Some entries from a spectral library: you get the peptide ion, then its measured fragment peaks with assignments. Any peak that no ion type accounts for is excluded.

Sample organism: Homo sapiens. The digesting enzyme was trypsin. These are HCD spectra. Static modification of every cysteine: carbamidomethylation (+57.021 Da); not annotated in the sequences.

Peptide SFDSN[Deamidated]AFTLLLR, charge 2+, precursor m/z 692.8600
120.081 838 imm. F
175.120 302 y(1)
207.113 999 a(2)
215.140 45 int TL
235.108 226 b(2)
249.122 41 int FT
263.103 46 int FD
288.202 44 y(2)
350.133 92 b(3)
401.285 83 y(3)
615.418 77 y(5)
762.489 267 y(6)
833.524 220 y(7)
948.553 177 y(8)
1035.579 183 y(9)
1150.617 145 y(10)
ID confidence: confident

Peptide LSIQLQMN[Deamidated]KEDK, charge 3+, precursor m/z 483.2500
129.102 311 y(1)-H2O
147.113 192 y(1)
173.129 999 a(2)
201.124 507 b(2)
242.150 452 int IQ
262.140 249 y(2)
329.182 190 int SIQ
373.171 90 y(3)-H2O
503.747 108 y(8)(2+)
519.277 210 y(4)
567.778 222 y(9)(2+)
624.321 272 y(10)(2+)
634.302 184 y(5)
667.837 399 y(11)(2+)
765.351 408 y(6)
875.392 220 y(7)-H2O
876.385 244 y(7)-NH3
893.408 310 y(7)
1006.488 530 y(8)
1117.528 194 y(9)-NH3
1134.538 91 y(9)
ID confidence: probable